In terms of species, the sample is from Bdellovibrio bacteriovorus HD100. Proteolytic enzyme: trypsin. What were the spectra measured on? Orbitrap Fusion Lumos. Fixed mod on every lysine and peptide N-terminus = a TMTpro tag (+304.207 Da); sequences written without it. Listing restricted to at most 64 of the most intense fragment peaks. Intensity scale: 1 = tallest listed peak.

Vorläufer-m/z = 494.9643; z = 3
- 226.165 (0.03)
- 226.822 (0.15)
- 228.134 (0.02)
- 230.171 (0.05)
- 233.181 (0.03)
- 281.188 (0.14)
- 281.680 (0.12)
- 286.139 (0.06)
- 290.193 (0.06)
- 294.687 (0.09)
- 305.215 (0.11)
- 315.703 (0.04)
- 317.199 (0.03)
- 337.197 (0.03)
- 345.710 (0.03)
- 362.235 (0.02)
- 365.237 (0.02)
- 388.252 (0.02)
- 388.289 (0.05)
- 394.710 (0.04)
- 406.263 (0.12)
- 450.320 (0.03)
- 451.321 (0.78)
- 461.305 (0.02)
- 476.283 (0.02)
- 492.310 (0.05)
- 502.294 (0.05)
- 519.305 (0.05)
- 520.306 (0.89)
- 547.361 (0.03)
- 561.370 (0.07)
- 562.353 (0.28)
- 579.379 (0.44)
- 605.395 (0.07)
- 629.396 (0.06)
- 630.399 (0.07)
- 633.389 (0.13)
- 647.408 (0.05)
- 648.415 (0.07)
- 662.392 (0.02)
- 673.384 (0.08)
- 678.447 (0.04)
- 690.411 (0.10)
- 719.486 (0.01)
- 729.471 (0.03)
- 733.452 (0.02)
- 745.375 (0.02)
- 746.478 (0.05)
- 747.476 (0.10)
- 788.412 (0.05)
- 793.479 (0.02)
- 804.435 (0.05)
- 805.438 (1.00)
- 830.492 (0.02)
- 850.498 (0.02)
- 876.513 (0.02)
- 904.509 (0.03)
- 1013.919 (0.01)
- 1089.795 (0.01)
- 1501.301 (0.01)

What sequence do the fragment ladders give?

Precursor m/z 494.9643 at 3+ works out to 1481.871 Da neutral mass.

Series: y; read from: C-terminus; start: water plus a proton (19.018):
y1 451.321: +432.303 = K(+304.21)
y2 579.379: +128.058 = Q
y3 678.447: +99.068 = V
y4 793.479: +115.032 = D
y5 850.498: +57.019 = G
Gap from the last y ion to MH+: 632.38 = an unread stretch

Here is the b series, read from the N-terminus and starting from a proton (1.007):
b1 406.263: +405.256 = T with the terminal +304.21
b2 520.306: +114.043 = N
b3 633.389: +113.083 = L/I
b4 690.411: +57.022 = G
b5 805.438: +115.027 = D
b6 904.509: +99.071 = V
Last b ion to MH+ minus water: 560.36 = perhaps K(+304.21) + Q (order unknown)

The match is the peptide TNLGDVQK. Its calculated mass is 1481.870 Da. The mass differences alone cannot distinguish L from I.

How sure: firm, 99%
Annotated peaks:
y1²⁺	226.165
NL internal	228.134
y2-NH3²⁺	281.680
LGD internal	286.139
y2²⁺	290.193
cleaved tag	305.215
b1	406.263
y1	451.321
a2	492.310
b2-H2O	502.294
b2	520.306
y2-H2O	561.370
y2-NH3	562.353
y2	579.379
a3	605.395
b3	633.389
b4-NH3	673.384
y3	678.447
b4	690.411
b5-NH3	788.412
y4	793.479
b5	805.438
y5	850.498
a6	876.513
b6	904.509